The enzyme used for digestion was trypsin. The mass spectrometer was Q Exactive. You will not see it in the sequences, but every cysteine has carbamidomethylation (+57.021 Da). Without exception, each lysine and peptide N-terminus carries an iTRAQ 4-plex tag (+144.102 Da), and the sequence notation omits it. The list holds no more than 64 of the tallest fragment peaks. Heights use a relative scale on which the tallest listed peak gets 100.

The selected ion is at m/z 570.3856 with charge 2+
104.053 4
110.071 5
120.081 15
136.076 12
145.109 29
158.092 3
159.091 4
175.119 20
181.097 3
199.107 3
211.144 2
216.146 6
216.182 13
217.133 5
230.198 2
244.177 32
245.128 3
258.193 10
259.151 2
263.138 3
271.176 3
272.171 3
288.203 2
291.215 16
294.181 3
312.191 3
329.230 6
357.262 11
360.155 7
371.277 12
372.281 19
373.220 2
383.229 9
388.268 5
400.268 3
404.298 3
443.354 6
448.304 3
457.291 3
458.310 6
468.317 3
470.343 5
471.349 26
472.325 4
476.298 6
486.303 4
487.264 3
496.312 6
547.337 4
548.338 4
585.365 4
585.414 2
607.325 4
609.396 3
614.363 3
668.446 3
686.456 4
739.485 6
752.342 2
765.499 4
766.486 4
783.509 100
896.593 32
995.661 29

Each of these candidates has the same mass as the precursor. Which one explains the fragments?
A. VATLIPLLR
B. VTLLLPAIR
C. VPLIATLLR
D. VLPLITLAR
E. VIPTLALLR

Option E: VIPTLALLR.

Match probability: 0.99
Peak assignments: 783.509: y7 | 896.593: y8 | 244.177: b1 | 145.109: intact tag | 175.119: y1 | 216.182: a1 | 357.262: b2 | 383.229: internal PTLA | 739.485: b6 | 496.312: internal PTLAL | 686.456: y6 | 765.499: y7-H2O | 472.325: y4 | 766.486: y7-NH3 | 668.446: b5 | 312.191: internal IPT | 181.097: internal PT-H2O | 294.181: internal IPT-H2O | 199.107: internal PT | 271.176: y2-NH3 | 609.396: internal PTLALL | 158.092: y1-NH3 | 288.203: y2 | 585.414: y5 | 211.144: internal IP